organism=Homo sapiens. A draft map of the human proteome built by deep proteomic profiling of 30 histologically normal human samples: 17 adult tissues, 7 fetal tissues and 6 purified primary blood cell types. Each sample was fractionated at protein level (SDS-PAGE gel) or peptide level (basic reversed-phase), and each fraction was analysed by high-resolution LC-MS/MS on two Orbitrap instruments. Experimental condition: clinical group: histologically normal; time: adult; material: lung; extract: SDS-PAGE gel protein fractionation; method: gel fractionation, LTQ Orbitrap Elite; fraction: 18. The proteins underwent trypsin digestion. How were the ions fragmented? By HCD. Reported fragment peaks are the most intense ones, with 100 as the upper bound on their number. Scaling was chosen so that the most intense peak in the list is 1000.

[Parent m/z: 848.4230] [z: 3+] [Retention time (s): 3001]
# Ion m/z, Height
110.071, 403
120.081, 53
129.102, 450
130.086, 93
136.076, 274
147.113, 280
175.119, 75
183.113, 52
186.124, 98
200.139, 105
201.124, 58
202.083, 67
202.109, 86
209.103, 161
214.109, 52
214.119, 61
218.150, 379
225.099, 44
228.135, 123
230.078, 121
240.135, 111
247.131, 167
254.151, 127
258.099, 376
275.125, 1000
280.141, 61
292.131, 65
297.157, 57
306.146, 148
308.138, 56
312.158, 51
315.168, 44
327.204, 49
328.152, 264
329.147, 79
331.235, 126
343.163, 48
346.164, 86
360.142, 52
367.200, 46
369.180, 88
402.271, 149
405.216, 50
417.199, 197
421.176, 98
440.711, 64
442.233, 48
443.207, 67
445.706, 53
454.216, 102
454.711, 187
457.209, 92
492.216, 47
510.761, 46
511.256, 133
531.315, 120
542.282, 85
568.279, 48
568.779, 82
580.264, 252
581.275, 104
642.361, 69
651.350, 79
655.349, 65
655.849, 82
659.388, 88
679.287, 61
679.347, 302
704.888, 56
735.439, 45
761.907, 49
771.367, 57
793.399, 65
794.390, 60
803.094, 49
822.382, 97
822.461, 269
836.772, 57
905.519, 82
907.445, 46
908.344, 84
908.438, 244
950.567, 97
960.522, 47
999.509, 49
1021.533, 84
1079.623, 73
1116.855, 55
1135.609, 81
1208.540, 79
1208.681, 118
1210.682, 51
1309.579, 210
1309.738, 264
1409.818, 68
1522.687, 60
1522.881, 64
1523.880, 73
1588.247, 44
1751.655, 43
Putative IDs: {"HHAAYVNNLN[+0.9840]VTEEKYQEALAK": "35%", "HHAAYVN[+0.9840]NLNVTEEKYQEALAK": "30%", "HHAAYVNN[+0.9840]LNVTEEKYQEALAK": "30%", "HHAAYVNNLNVTEEKYQ[+0.9840]EALAK": "5%"}
The site of the modification is ambiguous.
Observed mass: 2542.247 Da
Annotation under the best match: b2 = 275.13 | y1-H2O = 129.10 | Imm-H = 110.07 | y2 = 218.15 | y1 = 147.11 | Imm-Y = 136.08 | b3-H2O = 328.15 | b5 = 580.26 | b4 = 417.20 | a2 = 247.13 | b4++ = 209.10 | y4 = 402.27 | internal AAY = 306.15 | y3 = 331.24 | y5 = 531.32 | y2-H2O = 200.14 | b8++ = 454.22 | internal YQE = 421.18 | y1-NH3 = 130.09 | b3 = 346.16 | internal QEA = 329.15 | internal HAAY = 443.21 | internal HAA = 280.14 | y2-NH3 = 201.12 | internal TEE = 360.14 | internal AAYV = 405.22 | internal NLN[+0.9840]V = 442.23 | internal NLN[+0.9840] = 343.16 | b9++ = 510.76